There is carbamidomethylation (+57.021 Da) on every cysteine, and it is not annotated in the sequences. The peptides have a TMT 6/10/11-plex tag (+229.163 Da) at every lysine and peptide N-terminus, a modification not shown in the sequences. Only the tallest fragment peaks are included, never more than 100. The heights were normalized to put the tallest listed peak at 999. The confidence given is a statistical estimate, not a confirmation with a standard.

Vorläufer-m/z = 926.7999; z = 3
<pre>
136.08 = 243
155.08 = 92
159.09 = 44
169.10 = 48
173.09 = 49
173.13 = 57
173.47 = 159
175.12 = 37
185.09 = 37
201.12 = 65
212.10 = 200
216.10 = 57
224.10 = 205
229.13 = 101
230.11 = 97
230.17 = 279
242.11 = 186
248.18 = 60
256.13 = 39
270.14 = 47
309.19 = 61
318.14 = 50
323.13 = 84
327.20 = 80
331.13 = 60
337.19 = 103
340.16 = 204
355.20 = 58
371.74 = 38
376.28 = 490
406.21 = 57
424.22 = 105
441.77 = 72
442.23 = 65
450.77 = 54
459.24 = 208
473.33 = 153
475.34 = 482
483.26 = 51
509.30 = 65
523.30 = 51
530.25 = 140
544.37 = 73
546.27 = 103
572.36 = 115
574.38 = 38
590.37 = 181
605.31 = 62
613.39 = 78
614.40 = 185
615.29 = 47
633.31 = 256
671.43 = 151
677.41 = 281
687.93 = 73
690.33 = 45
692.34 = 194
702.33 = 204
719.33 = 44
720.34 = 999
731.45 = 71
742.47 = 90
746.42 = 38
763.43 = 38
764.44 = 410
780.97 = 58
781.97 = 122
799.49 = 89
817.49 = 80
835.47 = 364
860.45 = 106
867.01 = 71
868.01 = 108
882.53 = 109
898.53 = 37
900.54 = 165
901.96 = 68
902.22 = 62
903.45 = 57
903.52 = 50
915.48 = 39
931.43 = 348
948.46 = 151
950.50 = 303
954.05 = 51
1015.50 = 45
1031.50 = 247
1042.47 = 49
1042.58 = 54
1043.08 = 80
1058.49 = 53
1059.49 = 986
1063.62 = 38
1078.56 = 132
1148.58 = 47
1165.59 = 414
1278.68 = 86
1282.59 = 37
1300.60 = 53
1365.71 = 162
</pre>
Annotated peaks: 155.08 (PG internal), 173.13 (SI-CO internal), 185.09 (SP internal), 201.12 (SI internal), 212.10 (PN internal), 216.10 (SQ internal), 224.10 (PGS-H2O internal), 230.17 (whole tag), 242.11 (PGS internal), 331.13 (SQD internal), 340.16 (PNQ internal), 355.20 (PGSI internal), 376.28 (y(1)), 442.23 (PGSIS internal), 459.24 (b(3)), 475.34 (y(2)), 546.27 (b(4)), 572.36 (y(3)-H2O), 590.37 (y(3)), 605.31 (a(5)), 615.29 (b(5)-H2O), 633.31 (b(5)), 677.41 (y(4)), 692.34 (a(6)), 702.33 (b(6)-H2O), 720.34 (b(6)), 746.42 (y(5)-H2O), 764.44 (y(5)), 835.47 (y(6)), 860.45 (y(15) 2+), 915.48 (y(16)-H2O 2+), 931.43 (b(8)), 950.50 (y(7)), 1031.50 (a(9)), 1042.47 (b(9)-NH3), 1059.49 (b(9)), 1078.56 (y(8)), 1165.59 (y(9)), 1278.68 (y(10)), 1282.59 (b(12)-H2O), 1300.60 (b(12)), 1365.71 (y(11))
Candidates:
1. GGDSSSPNQPGSISLSQDASSDVK, 0.99
PTMs: only the fixed ones | Chemical formula: C108[13C]8H190N30[15N]2O46 | Theoretical neutral mass: 2777.3721 Da | Mass error: +2.1 ppm | Cleavages seen: 18 of 23 | Source protein: Putative transcription factor (CTHT_0051900, G0SDI4) | Location: 11-34 | Protein's organism: Chaetomium thermophilum | Precursor neutral mass: 2777.378 Da

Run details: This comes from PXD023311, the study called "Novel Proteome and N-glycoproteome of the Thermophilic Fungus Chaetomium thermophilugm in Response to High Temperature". Source organism: Thermochaetoides thermophila. Experimental condition: strain: CGMCC 3.17990; material: mycelium; medium: CCM medium; time: 3 days growth; temperature: 30, 50 and 55 °C mixed in one TMT set; fraction: 3. The protease used was trypsin. The spectra come from Q Exactive Plus, and fragmentation was by HCD.